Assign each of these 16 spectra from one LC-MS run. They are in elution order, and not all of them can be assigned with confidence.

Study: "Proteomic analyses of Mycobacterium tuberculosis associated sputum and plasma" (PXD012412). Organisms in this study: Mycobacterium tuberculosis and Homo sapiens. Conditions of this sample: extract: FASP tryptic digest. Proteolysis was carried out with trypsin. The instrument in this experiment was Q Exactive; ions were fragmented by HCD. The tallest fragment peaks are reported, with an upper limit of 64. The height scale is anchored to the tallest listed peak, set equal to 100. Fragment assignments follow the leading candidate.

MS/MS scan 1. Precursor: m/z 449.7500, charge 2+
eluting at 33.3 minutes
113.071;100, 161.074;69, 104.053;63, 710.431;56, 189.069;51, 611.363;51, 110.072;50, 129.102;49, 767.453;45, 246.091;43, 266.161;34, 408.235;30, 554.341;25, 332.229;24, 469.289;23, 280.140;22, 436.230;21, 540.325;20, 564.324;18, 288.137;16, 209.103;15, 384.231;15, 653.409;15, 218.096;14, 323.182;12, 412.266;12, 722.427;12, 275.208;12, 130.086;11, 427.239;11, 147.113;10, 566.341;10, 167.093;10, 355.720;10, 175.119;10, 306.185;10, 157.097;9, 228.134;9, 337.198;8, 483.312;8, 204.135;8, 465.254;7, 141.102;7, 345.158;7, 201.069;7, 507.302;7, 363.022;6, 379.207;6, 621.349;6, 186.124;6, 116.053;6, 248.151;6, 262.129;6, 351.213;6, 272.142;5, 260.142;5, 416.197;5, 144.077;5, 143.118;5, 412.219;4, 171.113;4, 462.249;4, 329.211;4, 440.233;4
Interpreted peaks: 161.074 a2 | 104.053 imm(M) | 710.431 y6 | 189.069 b2 | 611.363 y5 | 110.072 imm(H) | 129.102 y1-H2O | 767.453 y7 | 469.289 y3 | 436.230 int. VAAH[+57.0215] | 540.325 y4 | 288.137 b3 | 384.231 y7²⁺ | 323.182 int. H[+57.0215]K | 275.208 y2 | 130.086 y1-NH3 | 147.113 y1 | 355.720 y6²⁺ | 306.185 y5²⁺ | 157.097 int. GV | 228.134 int. GVA | 465.254 int. AAH[+57.0215]K | 260.142 a3 | 143.118 int. VA-CO | 171.113 int. VA
Suggested sequence: MGVAAH[+57.0215]KK [40%]; else MGVAAHK[+57.0215]K [30%]

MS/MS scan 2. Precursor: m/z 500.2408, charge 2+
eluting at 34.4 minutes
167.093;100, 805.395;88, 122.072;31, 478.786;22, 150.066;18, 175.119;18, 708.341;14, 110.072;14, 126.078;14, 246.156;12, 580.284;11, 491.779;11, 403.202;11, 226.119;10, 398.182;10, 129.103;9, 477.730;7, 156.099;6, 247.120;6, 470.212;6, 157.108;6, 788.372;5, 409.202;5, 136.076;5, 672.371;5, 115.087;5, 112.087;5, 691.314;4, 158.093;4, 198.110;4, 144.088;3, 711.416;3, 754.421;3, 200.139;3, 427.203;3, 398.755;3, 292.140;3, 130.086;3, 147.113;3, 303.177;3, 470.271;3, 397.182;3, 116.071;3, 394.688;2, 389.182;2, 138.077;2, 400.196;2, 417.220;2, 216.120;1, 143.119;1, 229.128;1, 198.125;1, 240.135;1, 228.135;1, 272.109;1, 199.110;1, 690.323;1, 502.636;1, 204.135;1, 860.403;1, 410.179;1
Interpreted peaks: 167.093 a1 | 805.395 y6 | 175.119 y1 | 708.341 y5 | 110.072 imm(H) | 580.284 y4 | 403.202 y6²⁺ | 226.119 int. PQ | 157.108 y1-H2O | 788.372 y6-NH3 | 136.076 imm(Y) | 112.087 imm(R-NH3) | 691.314 y5-NH3 | 158.093 y1-NH3 | 292.140 b2 | 303.177 y2 | 394.688 y6-NH3²⁺ | 389.182 int. PQY | 400.196 y3-NH3 | 417.220 y3 | 198.125 int. PQ-CO
Suggested sequence: H[+57.0215]PQYNQR [60%]; else [+57.0215]-HPQYNQR [30%]

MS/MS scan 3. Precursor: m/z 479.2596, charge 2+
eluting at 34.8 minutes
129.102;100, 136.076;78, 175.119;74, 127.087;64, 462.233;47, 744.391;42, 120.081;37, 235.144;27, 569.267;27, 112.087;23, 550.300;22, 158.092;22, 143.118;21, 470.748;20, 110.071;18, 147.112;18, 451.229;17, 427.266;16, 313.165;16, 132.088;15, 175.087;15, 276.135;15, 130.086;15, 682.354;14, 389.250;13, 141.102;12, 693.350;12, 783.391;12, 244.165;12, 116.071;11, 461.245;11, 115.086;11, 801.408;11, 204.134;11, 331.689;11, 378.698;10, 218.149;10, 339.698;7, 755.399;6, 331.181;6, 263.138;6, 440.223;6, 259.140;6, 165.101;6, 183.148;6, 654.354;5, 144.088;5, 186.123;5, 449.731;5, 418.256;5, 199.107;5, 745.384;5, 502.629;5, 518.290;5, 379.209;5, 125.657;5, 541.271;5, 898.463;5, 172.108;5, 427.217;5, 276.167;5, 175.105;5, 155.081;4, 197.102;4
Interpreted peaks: 175.119 y1 | 744.391 y6 | 569.267 b4 | 112.087 imm(R-NH3) | 158.092 y1-NH3 | 470.748 precursor-NH3²⁺ | 276.135 b4-H2O²⁺ | 682.354 b5 | 389.250 y3 | 783.391 b6 | 755.399 a6 | 440.223 b3 | 259.140 y2-NH3 | 654.354 a5 | 518.290 y4 | 541.271 a4 | 276.167 y2
Suggested sequence: [+57.0215]-RPEEITR [65%]

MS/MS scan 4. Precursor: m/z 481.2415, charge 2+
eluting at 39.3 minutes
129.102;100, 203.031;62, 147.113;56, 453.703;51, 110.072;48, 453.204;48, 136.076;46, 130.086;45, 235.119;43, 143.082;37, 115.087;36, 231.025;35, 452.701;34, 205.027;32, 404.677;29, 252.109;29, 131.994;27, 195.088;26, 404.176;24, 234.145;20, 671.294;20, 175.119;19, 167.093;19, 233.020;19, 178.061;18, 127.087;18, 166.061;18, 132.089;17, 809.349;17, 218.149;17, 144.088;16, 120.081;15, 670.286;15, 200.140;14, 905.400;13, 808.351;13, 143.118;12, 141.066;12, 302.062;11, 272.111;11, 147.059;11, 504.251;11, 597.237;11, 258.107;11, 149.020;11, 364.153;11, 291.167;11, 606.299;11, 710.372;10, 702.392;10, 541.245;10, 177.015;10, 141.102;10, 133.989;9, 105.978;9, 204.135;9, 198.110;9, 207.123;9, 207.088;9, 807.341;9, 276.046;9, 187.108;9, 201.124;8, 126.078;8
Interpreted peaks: 129.102 y1-H2O | 147.113 y1 | 110.072 imm(H) | 130.086 y1-NH3 | 252.109 b2 | 234.145 y2 | 120.081 imm(F) | 597.237 b5-H2O | 710.372 y6
Suggested sequence: GH[+57.0215]FDTLSK [20%]; else [+57.0215]-GHFDTLSK [10%]; else GHFD[+57.0215]TLSK [5%]

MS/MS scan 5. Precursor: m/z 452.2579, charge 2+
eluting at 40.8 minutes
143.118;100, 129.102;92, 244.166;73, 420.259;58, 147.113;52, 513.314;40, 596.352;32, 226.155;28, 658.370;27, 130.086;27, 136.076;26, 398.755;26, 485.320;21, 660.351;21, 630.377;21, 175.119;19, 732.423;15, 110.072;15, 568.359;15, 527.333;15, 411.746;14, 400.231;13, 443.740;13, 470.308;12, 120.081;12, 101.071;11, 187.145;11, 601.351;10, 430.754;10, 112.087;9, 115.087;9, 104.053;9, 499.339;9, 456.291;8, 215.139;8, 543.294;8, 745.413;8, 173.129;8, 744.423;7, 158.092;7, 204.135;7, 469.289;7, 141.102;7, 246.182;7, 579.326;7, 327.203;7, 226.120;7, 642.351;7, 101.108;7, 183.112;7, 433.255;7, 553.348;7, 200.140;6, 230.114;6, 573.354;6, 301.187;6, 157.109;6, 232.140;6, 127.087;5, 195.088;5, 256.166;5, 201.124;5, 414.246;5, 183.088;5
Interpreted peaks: 129.102 y1-H2O | 244.166 y2 | 420.259 precursor-CH4SO²⁺ | 147.113 y1 | 513.314 b4 | 596.352 b5-CH4SO | 226.155 y2-H2O | 130.086 y1-NH3 | 485.320 a4 | 660.351 b5 | 400.231 b3 | 443.740 precursor-NH3²⁺ | 112.087 imm(R-NH3) | 104.053 imm(M) | 327.203 y3-CH4SO | 101.108 imm(K)
Suggested sequence: [+43.0058]-RVTIM[+15.9949]PK [85%]
Molecular formula: C38H70N12O11S
Theoretical neutral mass: 902.5008 Da
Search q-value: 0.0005
Order taken from the database: R1-T3

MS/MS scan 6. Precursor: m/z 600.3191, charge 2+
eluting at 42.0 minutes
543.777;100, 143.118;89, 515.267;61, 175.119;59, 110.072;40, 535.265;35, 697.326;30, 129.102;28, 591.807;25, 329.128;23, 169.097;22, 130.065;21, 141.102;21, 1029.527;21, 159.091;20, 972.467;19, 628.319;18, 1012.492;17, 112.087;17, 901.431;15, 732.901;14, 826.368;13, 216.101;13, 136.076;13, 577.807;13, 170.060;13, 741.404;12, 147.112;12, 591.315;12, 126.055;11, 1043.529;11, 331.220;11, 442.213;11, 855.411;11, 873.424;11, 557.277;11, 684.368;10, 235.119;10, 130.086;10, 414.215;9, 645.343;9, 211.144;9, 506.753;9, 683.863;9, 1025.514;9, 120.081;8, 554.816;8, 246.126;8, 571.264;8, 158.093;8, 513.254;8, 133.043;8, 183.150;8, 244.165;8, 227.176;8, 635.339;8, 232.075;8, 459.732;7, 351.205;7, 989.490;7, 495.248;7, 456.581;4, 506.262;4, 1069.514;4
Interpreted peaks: 543.777 y9²⁺ | 175.119 y1 | 535.265 y9-NH3²⁺ | 591.807 precursor-NH3²⁺ | 329.128 int. PAC[+57.0215] | 972.467 y8-NH3 | 628.319 y5-NH3 | 112.087 imm(R-NH3) | 901.431 y7-NH3 | 741.404 y6-NH3 | 591.315 precursor-H2O²⁺ | 331.220 y2 | 442.213 b4 | 557.277 y4-NH3 | 414.215 a4 | 645.343 y5 | 211.144 b2 | 1025.514 b9 | 158.093 y1-NH3 | 133.043 imm(C(cam)) | 183.150 a2 | 459.732 y7²⁺ | 989.490 y8 | 495.248 y8²⁺ | 1069.514 y9-NH3
Suggested sequence: IPAC[+57.0215]IAGE[+57.0215]RR [75%]

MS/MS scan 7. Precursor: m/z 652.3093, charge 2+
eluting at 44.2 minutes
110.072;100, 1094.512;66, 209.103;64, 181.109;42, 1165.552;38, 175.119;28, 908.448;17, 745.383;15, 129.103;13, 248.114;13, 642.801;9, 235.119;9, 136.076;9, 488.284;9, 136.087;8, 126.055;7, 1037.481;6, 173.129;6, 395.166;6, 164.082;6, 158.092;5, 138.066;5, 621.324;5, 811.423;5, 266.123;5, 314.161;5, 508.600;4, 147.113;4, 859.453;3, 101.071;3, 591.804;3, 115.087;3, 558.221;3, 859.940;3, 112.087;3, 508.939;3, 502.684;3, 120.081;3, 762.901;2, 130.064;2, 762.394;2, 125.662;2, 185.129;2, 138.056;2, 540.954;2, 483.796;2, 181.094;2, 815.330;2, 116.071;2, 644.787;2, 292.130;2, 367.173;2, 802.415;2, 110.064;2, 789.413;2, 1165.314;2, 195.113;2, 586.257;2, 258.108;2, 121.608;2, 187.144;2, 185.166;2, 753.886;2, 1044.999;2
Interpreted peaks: no assignments
Suggested sequence: unknown

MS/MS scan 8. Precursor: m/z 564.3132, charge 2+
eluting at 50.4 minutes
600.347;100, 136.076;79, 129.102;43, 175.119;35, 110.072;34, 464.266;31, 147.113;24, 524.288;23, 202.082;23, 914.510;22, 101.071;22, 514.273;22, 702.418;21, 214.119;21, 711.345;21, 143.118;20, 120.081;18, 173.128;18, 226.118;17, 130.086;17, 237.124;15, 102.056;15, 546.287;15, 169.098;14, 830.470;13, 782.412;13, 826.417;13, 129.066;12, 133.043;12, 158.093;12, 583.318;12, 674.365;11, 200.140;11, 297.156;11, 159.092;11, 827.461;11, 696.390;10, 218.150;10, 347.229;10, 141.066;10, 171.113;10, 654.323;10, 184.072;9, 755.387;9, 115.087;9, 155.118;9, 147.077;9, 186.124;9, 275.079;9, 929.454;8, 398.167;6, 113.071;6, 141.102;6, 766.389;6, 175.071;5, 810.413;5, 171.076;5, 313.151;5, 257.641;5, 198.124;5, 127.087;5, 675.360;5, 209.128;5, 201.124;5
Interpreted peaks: 600.347 y5 | 175.119 y1 | 914.510 y8 | 214.119 b2 | 158.093 y1-NH3 | 583.318 y5-NH3 | 186.124 a2 | 398.167 b4-NH3 | 313.151 int. PTN
Suggested sequence: VNSNIPTNLR [75%]

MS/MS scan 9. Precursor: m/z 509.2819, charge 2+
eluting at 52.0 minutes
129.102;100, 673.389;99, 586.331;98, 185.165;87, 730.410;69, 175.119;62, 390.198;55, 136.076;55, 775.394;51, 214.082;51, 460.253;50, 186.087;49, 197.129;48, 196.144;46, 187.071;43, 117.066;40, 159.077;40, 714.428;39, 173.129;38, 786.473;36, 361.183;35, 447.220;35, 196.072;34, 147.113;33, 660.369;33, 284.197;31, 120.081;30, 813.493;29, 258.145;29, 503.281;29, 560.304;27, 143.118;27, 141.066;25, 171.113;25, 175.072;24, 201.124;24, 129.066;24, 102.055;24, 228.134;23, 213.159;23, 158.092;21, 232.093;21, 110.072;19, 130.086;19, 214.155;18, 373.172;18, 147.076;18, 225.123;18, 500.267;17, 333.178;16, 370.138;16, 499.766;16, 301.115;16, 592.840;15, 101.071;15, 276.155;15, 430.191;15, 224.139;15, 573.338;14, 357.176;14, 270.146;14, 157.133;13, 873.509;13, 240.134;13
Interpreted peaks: 129.102 y1-H2O | 673.389 y6 | 390.198 y3 | 214.082 b2-H2O | 117.066 a1 | 786.473 y7 | 147.113 y1 | 284.197 int. IGL | 258.145 y2-H2O | 503.281 y4 | 102.055 imm(E) | 232.093 b2 | 130.086 y1-NH3 | 373.172 y3-NH3 | 276.155 y2 | 357.176 int. INE | 873.509 y8
Suggested sequence: [+57.0215]-SSIGLINEK [80%]

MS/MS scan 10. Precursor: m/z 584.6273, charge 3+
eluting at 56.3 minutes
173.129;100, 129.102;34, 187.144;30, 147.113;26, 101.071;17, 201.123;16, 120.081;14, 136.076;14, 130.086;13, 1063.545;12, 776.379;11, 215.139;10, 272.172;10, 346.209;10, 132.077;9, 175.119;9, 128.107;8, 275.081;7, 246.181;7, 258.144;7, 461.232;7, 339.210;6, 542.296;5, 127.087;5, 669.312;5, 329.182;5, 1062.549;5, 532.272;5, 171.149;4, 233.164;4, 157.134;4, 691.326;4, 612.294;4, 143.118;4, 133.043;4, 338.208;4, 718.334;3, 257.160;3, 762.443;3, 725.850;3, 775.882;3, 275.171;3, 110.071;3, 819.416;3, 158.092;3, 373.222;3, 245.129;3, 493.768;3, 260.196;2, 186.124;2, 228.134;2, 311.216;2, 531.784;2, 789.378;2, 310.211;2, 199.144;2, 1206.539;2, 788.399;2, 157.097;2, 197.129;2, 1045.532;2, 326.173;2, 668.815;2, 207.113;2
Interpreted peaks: 173.129 a2 | 129.102 y1-H2O | 187.144 int. TI-CO | 147.113 y1 | 101.071 imm(Q) | 201.123 b2 | 120.081 imm(F) | 130.086 y1-NH3 | 1063.545 y9 | 776.379 y13²⁺ | 215.139 int. TI | 346.209 y3 | 275.081 int. NC[+57.0215] | 258.144 y2-NH3 | 461.232 y4 | 669.312 y11²⁺ | 329.182 y3-NH3 | 532.272 y9²⁺ | 691.326 y6 | 612.294 y10²⁺ | 133.043 imm(C(cam)) | 257.160 y2-H2O | 725.850 y12²⁺ | 275.171 y2 | 819.416 y7 | 373.222 int. PFK | 245.129 int. PF | 228.134 int. IN | 1206.539 y10-NH3 | 197.129 int. TI-H2O | 1045.532 y9-H2O
Suggested sequence: TVTINC[+57.0215]PFKTEN[+0.9840]AQK [99%]
Molecular formula: C75H122N20O26S
Theoretical neutral mass: 1750.8560 Da
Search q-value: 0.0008
Order taken from the database: T1-V2, P7-F8, T10-E11

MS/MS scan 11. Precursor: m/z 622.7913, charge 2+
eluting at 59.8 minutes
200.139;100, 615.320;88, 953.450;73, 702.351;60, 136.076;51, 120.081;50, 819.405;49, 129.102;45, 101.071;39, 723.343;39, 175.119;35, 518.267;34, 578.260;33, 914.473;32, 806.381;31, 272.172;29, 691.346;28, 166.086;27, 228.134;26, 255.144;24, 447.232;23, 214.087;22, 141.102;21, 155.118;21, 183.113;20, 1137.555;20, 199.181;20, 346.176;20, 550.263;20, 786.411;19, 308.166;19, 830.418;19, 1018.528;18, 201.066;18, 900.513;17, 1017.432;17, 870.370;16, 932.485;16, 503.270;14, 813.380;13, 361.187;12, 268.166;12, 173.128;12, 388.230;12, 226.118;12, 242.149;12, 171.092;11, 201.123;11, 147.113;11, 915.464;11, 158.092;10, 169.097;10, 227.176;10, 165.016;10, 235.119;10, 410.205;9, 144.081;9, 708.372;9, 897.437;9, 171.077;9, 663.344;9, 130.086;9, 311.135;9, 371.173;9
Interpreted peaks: 200.139 a2 | 953.450 y8-CH4SO | 136.076 imm(Y) | 120.081 imm(F) | 723.343 y6 | 175.119 y1 | 806.381 y7-CH4SO | 272.172 y2 | 228.134 b2 | 255.144 y2-NH3 | 870.370 y7 | 158.092 y1-NH3
Suggested sequence: NIFM[+15.9949]SNSYPR [80%]

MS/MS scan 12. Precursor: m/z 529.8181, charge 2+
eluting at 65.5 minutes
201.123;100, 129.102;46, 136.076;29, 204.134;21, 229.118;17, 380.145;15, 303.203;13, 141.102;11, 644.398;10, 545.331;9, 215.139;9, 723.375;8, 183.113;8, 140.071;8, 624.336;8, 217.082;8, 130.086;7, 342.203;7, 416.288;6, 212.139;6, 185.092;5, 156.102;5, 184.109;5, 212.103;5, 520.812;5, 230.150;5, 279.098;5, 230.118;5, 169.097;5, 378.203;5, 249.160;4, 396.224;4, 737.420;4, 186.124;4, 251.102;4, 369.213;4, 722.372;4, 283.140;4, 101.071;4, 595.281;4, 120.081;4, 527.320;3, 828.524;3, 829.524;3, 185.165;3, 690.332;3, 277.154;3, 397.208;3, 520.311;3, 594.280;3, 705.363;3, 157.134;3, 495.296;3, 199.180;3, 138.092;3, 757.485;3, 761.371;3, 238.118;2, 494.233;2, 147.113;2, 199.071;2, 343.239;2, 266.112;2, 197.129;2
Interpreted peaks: 129.102 y1-H2O | 204.134 y2 | 644.398 y5 | 130.086 y1-NH3 | 520.812 precursor-NH3²⁺+i | 186.124 y2-H2O | 101.071 imm(Q) | 520.311 precursor-NH3²⁺ | 157.134 a2 | 757.485 y6 | 147.113 y1
Suggested sequence: LADLRRQGK picked at isotope +2 [30%]; else LDALRRQGK picked at isotope +2 [5%]

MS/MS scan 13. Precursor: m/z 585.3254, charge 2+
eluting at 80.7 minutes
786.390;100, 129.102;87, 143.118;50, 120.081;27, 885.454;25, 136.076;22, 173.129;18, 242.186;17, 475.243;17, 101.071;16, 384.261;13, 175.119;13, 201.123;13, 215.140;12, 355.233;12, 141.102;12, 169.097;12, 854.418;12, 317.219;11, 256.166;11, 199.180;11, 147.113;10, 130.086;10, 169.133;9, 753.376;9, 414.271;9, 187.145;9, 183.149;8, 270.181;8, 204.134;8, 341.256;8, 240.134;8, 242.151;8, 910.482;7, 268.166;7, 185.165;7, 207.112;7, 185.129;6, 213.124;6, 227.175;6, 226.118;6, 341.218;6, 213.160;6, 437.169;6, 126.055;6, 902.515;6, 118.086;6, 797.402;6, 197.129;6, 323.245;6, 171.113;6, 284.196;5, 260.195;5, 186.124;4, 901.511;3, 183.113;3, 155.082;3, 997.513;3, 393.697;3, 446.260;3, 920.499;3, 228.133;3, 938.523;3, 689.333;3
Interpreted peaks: 786.390 y6 | 129.102 a1 | 885.454 y7 | 475.243 y3 | 384.261 b3 | 175.119 y1 | 268.166 b2-NH3 | 393.697 y6²⁺ | 689.333 y5
Suggested sequence: [+43.0058]-IKVPVDWNR [75%]; else IK[+43.0058]VPVDWNR [10%]

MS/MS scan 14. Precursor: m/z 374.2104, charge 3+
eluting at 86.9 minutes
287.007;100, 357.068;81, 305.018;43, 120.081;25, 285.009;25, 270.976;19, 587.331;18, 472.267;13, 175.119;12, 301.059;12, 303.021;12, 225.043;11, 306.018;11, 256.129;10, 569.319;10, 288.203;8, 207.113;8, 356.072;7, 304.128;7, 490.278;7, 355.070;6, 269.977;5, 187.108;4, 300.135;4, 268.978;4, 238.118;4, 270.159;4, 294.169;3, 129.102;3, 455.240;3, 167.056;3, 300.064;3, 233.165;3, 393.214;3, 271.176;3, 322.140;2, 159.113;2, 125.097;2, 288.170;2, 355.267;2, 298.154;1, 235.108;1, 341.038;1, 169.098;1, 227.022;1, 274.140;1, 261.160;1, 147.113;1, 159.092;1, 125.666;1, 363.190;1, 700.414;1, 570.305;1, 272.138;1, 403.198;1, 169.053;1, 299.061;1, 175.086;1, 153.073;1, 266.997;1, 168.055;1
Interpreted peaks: 120.081 imm(F) | 587.331 y4 | 472.267 y3-H2O | 175.119 y1 | 256.129 b3-H2O | 569.319 y4-H2O | 288.203 y2 | 490.278 y3 | 187.108 b2 | 294.169 y4²⁺ | 271.176 y2-NH3 | 159.113 a2 | 169.098 b2-H2O | 274.140 b3 | 159.092 imm(W) | 700.414 y5 | 570.305 y4-NH3 | 403.198 b4-H2O
Suggested sequence: VSSFLPW[+15.9949]IR [75%]

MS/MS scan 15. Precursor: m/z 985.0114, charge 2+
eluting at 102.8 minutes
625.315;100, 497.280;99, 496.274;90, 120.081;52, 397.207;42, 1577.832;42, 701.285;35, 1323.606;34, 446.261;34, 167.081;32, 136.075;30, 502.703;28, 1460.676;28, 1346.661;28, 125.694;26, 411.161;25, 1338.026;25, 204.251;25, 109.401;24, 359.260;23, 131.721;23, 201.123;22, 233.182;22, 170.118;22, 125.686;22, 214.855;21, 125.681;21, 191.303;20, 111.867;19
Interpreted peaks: 625.315 y5 | 496.274 y4 | 120.081 imm(F)
Suggested sequence: KEGEWKIMLLDEFTTK picked at isotope +1 [55%]

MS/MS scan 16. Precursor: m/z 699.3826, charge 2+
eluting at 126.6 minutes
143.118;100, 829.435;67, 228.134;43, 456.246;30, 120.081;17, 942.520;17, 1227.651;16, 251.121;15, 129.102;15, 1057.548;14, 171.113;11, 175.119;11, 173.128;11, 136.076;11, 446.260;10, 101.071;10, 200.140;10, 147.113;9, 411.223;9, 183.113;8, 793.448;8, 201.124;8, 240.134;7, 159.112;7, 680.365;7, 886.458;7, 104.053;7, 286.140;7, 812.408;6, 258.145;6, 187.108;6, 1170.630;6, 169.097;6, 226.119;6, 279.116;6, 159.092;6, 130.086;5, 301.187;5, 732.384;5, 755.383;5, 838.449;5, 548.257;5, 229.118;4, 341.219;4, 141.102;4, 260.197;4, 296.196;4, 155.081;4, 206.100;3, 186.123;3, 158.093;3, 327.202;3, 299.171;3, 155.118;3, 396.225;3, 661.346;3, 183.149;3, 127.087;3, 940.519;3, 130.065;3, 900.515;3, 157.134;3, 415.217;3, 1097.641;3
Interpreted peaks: 143.118 a1 | 829.435 y7 | 228.134 b2 | 456.246 b4 | 942.520 y8 | 1227.651 y11 | 1057.548 y9 | 171.113 b1 | 175.119 y1 | 101.071 imm(Q) | 200.140 a2 | 201.124 int. LD-CO | 104.053 imm(M) | 286.140 int. GLD | 812.408 y7-NH3 | 1170.630 y10 | 169.097 int. PA | 732.384 y6 | 548.257 y4 | 229.118 int. LD | 341.219 b3 | 141.102 int. PA-CO | 158.093 y1-NH3 | 299.171 int. ALN | 396.225 int. PALN | 661.346 y5 | 415.217 y7²⁺
Suggested sequence: [+57.0215]-IGLDLPALNMQR [85%]
Molecular formula: C60H104N18O18S
Theoretical neutral mass: 1396.7497 Da
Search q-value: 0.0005
Order taken from the database: N9-Q11